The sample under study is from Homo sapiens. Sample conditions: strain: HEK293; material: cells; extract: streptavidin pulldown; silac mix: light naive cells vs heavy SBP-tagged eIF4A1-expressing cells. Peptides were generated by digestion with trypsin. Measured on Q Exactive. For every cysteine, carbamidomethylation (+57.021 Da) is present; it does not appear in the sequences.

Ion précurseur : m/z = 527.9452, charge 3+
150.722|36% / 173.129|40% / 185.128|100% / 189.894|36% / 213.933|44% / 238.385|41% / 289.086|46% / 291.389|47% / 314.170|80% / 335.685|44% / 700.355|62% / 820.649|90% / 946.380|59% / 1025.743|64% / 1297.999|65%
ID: unassigned
Measured neutral mass: 1580.814 Da